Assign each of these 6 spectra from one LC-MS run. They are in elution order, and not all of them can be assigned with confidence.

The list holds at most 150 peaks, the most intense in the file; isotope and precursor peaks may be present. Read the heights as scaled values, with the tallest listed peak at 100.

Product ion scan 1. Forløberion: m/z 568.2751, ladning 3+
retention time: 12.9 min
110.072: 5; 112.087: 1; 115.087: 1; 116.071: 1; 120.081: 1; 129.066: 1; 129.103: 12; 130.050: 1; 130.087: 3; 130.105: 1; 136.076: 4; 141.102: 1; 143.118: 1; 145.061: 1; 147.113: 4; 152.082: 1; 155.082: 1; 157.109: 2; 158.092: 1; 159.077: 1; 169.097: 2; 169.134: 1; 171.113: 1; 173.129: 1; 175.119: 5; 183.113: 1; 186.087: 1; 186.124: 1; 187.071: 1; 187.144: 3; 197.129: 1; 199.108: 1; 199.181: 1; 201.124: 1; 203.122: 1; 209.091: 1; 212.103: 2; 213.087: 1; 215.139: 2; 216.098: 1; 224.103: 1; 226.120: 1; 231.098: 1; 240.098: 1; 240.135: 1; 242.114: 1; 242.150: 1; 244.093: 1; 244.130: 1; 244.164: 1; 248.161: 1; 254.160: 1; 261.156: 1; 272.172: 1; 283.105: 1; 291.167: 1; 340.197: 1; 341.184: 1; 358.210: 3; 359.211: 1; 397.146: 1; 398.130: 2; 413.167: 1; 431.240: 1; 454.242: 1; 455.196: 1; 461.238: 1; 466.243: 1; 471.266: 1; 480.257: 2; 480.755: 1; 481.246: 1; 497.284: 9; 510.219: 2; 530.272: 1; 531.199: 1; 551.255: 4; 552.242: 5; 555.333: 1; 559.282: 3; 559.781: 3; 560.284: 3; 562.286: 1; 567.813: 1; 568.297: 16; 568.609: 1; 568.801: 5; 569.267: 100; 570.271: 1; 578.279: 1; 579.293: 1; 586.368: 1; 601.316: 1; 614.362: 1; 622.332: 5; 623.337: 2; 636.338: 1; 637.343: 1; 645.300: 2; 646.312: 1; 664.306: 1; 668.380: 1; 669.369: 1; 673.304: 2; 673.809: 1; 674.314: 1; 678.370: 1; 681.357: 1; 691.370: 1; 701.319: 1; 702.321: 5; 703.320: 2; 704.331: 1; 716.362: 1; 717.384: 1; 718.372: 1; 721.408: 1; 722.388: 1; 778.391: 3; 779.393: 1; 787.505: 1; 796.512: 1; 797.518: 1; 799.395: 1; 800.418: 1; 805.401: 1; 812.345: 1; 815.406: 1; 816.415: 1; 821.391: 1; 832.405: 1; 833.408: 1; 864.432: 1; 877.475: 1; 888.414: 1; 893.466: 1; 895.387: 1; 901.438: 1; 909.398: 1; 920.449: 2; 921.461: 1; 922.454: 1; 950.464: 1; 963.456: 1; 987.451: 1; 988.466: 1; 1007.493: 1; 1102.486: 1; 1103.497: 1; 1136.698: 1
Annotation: immonium R-NH3 (112.087); immonium F (120.081); y(1)-H2O (129.103); y(1)-NH3 (130.087); y(1)-H2O isotope (130.105); y(1) (147.113); y(2)-NH3 (244.130); b(2) (254.160); y(2) (261.156); y(3)-H2O (340.197); y(3)-NH3 (341.184); y(3) (358.210); y(3) isotope (359.211); b(4) (530.272); b(5) (645.300); b(12)-H2O++ (664.306); b(12)++ (673.304); b(12)++ isotope (673.809); b(12)++ 2nd isotope (674.314); b(6) (702.321); b(6) isotope (703.320); y(6) (716.362); b(7) (815.406); b(7) isotope (816.415); y(8) (888.414); b(9) (987.451); b(10) (1102.486); b(10) isotope (1103.497)
Best hit: RPFEDGLGDDKDPNK
Est. probability: 99%
Other possibilities: none found

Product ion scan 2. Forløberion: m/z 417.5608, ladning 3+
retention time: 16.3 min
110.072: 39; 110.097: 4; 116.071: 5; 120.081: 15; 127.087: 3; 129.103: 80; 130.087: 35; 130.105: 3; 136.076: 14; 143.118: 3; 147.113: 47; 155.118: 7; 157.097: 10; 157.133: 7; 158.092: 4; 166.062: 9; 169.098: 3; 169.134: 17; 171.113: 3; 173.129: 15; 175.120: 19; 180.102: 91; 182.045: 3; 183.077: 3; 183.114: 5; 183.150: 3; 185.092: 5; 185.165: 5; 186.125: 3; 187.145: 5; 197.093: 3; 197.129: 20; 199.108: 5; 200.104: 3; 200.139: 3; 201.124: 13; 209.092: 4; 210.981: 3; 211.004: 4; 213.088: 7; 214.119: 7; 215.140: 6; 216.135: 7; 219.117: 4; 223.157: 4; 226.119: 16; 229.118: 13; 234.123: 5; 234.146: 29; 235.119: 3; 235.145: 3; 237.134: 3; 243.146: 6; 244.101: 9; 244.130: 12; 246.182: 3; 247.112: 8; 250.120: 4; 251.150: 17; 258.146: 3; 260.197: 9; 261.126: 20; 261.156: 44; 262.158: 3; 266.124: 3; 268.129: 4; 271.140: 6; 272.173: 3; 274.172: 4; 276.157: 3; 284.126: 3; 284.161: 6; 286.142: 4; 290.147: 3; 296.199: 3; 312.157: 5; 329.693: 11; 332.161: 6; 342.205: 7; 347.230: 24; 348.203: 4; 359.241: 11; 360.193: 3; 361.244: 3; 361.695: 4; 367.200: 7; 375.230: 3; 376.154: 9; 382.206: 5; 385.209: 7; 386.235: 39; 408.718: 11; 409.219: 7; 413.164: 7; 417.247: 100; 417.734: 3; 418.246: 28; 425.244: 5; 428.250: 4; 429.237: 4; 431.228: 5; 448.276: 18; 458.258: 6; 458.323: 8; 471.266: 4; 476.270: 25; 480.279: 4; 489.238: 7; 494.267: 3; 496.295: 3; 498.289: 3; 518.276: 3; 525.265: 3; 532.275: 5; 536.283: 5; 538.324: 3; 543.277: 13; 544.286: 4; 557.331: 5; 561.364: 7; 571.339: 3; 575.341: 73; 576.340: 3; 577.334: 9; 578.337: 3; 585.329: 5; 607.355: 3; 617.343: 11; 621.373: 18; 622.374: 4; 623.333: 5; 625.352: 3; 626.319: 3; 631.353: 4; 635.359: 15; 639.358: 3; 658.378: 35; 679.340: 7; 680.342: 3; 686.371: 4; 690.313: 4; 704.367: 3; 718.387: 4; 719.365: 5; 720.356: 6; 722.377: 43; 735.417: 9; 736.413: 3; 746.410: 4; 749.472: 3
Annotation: y(1)-H2O (129.103); y(1)-NH3 (130.087); y(1)-H2O isotope (130.105); y(1) (147.113); b(2)-NH3 (183.114); b(2) (200.139); y(2) (260.197); b(3)-NH3 (296.199); y(3) (361.244); b(4) (428.250); y(4) (448.276); b(5)-H2O (525.265); b(5) (543.277); y(5) (561.364); b(6)-CH4SO (626.319); b(6) (690.313)
Best hit: KALDDM[Oxidation]ISTLK
Est. probability: 90%
Other possibilities: none found

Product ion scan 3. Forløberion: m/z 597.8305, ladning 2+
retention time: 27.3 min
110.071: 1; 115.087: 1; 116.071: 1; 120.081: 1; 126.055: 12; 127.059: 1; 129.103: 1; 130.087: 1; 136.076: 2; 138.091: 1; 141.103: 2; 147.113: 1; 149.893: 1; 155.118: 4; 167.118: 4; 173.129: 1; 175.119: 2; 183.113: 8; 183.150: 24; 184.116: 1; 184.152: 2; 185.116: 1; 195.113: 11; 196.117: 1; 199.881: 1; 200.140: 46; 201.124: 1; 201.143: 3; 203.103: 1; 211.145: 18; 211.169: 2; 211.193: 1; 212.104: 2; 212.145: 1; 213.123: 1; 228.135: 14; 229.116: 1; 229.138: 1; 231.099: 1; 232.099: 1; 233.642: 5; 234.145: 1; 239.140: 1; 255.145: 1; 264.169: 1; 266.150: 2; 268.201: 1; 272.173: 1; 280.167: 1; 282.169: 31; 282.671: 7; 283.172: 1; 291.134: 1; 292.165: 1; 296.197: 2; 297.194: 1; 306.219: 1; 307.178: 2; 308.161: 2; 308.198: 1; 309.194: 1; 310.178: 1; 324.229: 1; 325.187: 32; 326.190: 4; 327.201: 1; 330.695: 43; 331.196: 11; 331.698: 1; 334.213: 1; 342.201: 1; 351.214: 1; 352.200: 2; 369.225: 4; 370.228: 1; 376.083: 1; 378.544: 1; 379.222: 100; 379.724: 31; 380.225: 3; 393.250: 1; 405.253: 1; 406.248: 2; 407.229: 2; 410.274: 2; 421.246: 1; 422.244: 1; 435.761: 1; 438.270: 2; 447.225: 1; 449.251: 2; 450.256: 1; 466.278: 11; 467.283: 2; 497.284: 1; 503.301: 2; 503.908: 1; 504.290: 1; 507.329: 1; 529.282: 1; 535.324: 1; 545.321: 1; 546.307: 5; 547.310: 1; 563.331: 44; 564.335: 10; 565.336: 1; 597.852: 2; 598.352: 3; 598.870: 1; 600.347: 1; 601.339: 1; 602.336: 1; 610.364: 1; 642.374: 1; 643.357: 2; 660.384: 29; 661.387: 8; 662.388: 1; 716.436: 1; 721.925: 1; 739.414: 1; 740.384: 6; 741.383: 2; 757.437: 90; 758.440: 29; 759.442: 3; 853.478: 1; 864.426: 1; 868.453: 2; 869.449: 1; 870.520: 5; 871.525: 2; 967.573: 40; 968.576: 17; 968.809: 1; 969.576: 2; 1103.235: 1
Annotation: y(1) (175.119); a(2) (200.140); a(2) isotope (201.143); b(2) (228.135); b(2) isotope (229.138); y(2)-NH3 (255.145); y(2) (272.173); b(3)-H2O (309.194); b(3)-NH3 (310.178); b(3) (327.201); y(4) (497.284); y(5) (610.364); y(6) (739.414); y(7) (868.453); y(7) isotope (869.449)
Best hit: NLVEELPQPR
Est. probability: 60%
Other possibilities: RITTEQPPPR (confidence 10%)

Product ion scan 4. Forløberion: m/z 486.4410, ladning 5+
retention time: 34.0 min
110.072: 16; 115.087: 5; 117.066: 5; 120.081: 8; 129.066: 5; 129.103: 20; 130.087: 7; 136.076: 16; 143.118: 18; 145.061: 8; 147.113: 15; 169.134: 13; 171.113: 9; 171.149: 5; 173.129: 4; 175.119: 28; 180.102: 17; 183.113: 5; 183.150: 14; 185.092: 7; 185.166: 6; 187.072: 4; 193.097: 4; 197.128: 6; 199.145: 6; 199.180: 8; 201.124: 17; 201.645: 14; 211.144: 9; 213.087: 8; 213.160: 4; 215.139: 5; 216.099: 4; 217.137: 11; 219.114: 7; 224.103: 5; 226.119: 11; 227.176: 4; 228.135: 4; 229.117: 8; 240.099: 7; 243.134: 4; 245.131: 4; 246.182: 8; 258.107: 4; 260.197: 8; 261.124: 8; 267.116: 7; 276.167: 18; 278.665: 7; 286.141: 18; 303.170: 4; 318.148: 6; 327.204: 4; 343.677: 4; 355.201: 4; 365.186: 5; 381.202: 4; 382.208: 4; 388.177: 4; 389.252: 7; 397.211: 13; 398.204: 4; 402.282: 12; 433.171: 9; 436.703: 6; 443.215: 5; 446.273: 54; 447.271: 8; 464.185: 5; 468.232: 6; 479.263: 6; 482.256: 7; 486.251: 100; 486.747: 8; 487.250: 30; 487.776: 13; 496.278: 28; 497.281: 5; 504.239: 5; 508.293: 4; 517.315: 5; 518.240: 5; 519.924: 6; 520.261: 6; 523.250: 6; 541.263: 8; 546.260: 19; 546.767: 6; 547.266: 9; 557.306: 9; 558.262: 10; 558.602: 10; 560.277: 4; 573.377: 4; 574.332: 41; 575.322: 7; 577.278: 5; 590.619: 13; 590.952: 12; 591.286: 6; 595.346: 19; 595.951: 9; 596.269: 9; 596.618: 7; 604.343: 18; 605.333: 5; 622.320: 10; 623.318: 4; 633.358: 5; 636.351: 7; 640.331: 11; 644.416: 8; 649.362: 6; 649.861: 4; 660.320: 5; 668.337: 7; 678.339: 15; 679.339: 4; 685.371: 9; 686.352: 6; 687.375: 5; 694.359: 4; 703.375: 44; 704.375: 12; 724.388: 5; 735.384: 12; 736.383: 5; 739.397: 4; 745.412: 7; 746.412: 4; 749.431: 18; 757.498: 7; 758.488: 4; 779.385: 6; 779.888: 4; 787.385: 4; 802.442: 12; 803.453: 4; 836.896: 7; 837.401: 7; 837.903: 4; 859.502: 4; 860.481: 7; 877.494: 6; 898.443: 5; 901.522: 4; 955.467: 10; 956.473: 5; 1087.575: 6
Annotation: immonium H (110.072); immonium Y (136.076); y(1) (175.119); b(2)-CH4SO (197.128); y(3)++ (201.645); b(2) (261.124); int GLD (286.141); b(3) (318.148); y(3) (402.282); int PDGGH (464.185); y(4) (517.315); y(14)+++ (519.924); y(14)+++ isotope (520.261); b(5) (546.260); b(5) isotope (547.266); y(15)+++ (558.262); y(15)+++ isotope (558.602); y(16)+++ (590.619); y(16)+++ isotope (590.952); y(16)+++ 2nd isotope (591.286); b(6)-CH4SO (595.346); y(5) (604.343); y(6) (735.384); y(6) isotope (736.383); y(14)++ (779.385); y(14)++ isotope (779.888); y(15)++ (836.896); y(15)++ isotope (837.401); y(15)++ 2nd isotope (837.903); y(7) (898.443); y(8) (955.467); y(8) isotope (956.473)
Best hit: IM[Oxidation]GLDLPDGGHLTHGYMSDVKR
Est. probability: 99%
Other possibilities: none found

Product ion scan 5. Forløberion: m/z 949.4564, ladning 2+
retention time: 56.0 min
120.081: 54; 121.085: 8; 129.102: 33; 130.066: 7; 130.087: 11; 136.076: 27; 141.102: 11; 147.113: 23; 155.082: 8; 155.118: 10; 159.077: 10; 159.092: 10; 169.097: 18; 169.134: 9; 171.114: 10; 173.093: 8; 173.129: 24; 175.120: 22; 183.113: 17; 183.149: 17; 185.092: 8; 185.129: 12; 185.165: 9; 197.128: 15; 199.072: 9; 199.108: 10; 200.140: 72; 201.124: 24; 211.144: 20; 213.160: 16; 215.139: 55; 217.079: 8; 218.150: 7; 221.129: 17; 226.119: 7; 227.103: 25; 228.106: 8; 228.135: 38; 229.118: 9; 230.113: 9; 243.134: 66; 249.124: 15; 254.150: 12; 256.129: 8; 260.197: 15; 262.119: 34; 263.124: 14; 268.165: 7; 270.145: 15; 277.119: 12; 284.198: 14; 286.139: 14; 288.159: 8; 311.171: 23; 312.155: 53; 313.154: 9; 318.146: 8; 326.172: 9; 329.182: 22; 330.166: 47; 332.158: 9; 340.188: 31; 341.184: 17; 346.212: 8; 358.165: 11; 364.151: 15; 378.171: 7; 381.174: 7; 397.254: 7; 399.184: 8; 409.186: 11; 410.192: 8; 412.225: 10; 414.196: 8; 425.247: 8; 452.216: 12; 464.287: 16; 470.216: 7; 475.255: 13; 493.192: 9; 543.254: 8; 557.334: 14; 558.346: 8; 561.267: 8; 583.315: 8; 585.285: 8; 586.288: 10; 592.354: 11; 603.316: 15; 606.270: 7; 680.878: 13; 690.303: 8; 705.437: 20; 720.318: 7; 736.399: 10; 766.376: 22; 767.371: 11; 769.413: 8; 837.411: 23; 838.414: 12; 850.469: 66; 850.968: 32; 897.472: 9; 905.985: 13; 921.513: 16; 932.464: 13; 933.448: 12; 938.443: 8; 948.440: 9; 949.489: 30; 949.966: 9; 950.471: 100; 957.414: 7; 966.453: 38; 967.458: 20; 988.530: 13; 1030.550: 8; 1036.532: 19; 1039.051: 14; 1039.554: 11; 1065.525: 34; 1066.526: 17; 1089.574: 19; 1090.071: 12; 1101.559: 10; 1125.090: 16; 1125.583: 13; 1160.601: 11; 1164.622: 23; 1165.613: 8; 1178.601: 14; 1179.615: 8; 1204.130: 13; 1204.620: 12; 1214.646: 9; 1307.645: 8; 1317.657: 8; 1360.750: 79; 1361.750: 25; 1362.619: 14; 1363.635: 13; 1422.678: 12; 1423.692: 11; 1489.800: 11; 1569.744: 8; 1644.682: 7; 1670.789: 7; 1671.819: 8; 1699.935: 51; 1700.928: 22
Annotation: immonium F (120.081); immonium F isotope (121.085); y(1)-H2O (129.102); y(1)-NH3 (130.087); immonium Y (136.076); y(1) (147.113); a(2) (200.140); y(2)-NH3 (201.124); y(2) (218.150); b(2) (228.135); b(3)-H2O (311.171); b(3)-NH3 (312.155); b(3) (329.182); y(3) (346.212); int DEL (358.165); int TFD (364.151); y(4) (475.255); int TFDE (493.192); y(5)-NH3 (586.288); y(5) (603.316); b(6) (720.318); y(6) (766.376); y(7) (837.411); y(7) isotope (838.414); b(8) (932.464); y(8) (966.453); y(8) isotope (967.458); y(9) (1065.525); y(9) isotope (1066.526); y(10)-H2O (1160.601); y(10) (1178.601); y(10) isotope (1179.615); y(11) (1307.645); y(12) (1422.678); y(12) isotope (1423.692); y(13) (1569.744); y(14) (1670.789)
Best hit: NITFDELVEAYQEQAK
Est. probability: 90%
Other possibilities: none found

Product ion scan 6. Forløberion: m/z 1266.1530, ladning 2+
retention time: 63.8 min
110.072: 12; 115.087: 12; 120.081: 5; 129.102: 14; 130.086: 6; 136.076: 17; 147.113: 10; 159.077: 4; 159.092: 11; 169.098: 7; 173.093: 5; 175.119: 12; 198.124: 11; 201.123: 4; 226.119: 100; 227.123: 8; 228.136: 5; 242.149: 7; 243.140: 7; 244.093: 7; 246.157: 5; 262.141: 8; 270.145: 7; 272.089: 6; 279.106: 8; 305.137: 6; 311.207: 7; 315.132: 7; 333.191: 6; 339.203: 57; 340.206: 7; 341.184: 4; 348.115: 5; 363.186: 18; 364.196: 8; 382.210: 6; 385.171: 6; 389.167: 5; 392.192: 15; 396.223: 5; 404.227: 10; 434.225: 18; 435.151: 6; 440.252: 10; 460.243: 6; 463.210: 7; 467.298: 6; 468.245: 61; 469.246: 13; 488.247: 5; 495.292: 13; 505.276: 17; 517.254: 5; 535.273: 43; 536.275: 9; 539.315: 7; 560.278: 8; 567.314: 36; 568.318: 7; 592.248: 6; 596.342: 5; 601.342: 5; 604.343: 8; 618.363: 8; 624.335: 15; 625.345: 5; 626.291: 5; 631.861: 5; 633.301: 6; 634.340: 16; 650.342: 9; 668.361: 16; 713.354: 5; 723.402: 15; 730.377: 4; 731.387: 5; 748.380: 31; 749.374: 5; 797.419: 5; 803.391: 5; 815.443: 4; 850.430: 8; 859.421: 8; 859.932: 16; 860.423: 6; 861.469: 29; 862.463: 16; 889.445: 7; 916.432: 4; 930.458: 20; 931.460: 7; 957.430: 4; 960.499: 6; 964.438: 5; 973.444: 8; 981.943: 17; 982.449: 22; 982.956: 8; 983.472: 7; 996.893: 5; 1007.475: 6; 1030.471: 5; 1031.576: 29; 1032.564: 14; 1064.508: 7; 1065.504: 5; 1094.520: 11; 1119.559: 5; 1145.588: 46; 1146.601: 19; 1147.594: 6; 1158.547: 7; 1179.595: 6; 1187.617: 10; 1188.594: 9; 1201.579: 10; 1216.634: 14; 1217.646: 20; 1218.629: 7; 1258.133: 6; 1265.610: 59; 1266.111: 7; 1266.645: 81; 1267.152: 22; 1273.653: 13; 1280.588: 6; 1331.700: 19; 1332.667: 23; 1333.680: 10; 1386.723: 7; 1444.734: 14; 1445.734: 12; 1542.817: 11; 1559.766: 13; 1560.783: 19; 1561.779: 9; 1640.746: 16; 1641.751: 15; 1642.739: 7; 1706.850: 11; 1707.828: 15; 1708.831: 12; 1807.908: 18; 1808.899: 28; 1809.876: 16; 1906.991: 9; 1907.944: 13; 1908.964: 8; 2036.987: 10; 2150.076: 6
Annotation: immonium F (120.081); a(2) (129.102); y(1)-NH3 (130.086); y(1) (147.113); y(2) (262.141); int PQI (339.203); int PQI isotope (340.206); y(3) (363.186); b(4)-H2O (364.196); b(4) (382.210); int TATD (389.167); y(4) (434.225); a(5) (467.298); int PQIE (468.245); int PQIE isotope (469.246); b(5) (495.292); y(5)-H2O (517.254); y(5) (535.273); y(5) isotope (536.275); int PQIEV (567.314); int PQIEV isotope (568.318); a(6) (596.342); b(6) (624.335); y(6) (634.340); int PQIEVT (668.361); b(7) (723.402); y(7)-H2O (730.377); y(7)-H2O isotope (731.387); y(7) (748.380); y(8) (861.469); y(10) (1031.576); y(22)++ (1187.617); y(12) (1216.634); y(12) isotope (1217.646); y(13) (1331.700); y(15) (1559.766); y(16) (1706.850); y(17) (1807.908); y(17) isotope (1808.899); y(18) (1906.991)
Best hit: GVPQIEVTFDIDANGILNVTATDK as its M+1 isotope
Est. probability: 90%
Other possibilities: none found

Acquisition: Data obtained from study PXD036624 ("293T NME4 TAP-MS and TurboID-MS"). The sample was prepared from Homo sapiens. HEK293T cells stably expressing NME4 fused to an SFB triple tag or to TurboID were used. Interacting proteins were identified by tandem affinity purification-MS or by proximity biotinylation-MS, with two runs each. Sample conditions: strain: HEK293T; material: cells; treatment: bait: NME4. The peptides result from digestion with trypsin. MS/MS on Q Exactive HF, fragmentation by HCD.